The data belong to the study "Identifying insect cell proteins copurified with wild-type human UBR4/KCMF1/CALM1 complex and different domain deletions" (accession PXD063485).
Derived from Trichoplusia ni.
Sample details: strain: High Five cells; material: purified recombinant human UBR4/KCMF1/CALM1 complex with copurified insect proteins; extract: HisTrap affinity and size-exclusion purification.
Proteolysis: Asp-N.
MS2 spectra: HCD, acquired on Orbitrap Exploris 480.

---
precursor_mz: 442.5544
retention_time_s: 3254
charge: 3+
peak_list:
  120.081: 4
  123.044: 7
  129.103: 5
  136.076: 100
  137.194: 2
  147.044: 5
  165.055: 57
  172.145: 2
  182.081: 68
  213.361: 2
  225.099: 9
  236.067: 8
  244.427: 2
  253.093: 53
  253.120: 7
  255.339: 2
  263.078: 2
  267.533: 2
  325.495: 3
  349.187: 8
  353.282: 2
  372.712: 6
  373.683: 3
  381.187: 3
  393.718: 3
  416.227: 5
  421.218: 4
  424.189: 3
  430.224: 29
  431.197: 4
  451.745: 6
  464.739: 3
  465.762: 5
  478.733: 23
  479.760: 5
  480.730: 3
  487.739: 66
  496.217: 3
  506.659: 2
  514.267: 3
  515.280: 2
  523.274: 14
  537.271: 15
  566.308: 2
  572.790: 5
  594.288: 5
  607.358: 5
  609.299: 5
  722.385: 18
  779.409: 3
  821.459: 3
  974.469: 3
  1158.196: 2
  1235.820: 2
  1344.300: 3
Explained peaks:
182.081	y1
253.120	y2
253.093	b2
381.187	b3
496.217	b4
609.299	b5
722.385	b6
430.224	b7 2+
974.469	b8
487.739	b8 2+
537.271	b9 2+
572.790	b10 2+
421.218	b7-H2O 2+
478.733	b8-H2O 2+
225.099	a2
136.076	imm Y
Top candidate: DHKDLIHDVAY
Conf.: secure
Modified residues: none
Molecular formula: C59H88N16O19
Precursor error: +0.2 ppm
Backbone bonds with an ion: 9 of 10
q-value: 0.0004
Taxon: Trichoplusia ni
Measured neutral mass: 1324.641 Da
Residues the ladder does not order: D1-H2